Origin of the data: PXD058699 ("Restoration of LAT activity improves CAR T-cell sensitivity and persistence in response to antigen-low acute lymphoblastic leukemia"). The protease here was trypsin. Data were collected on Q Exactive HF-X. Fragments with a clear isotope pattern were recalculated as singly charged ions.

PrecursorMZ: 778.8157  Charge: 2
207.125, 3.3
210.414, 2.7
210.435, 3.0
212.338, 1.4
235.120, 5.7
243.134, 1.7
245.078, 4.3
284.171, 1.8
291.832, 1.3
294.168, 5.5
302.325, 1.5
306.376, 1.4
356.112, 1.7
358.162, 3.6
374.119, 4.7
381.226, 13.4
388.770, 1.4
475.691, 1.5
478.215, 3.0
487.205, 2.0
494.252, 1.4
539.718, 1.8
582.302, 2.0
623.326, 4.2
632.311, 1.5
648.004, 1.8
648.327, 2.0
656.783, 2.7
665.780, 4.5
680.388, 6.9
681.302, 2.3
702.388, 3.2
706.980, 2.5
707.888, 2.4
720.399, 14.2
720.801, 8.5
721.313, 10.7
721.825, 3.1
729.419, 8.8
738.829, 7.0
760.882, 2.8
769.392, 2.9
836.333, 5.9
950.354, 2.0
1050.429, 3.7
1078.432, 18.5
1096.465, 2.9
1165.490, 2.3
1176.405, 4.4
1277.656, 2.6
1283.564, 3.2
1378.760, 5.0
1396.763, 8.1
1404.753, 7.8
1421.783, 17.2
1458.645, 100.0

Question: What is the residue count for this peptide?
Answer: Its length is 13 residues.

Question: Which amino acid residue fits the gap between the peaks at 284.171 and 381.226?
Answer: The residue matching the gap of 97.055 is proline (P), residue mass 97.053.

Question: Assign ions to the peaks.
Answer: y_2 +HK 284.17; y_3 +P 381.23; y_6 +GGQ 623.33; y_10 1096.47; b_2 +RH 294.17; b_10 1176.41; y_11-H3PO4 1165.49; b_4-H3PO4 478.22; b_7-H3PO4 836.33; b_9-H3PO4(2+) 475.69; b_10-H3PO4 1078.43; b_10-H3PO4(2+) 539.72

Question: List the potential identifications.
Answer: RHS(+79.97)DENDGGQPHK (very strong)

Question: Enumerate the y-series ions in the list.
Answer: y2, y3, y6 and y10.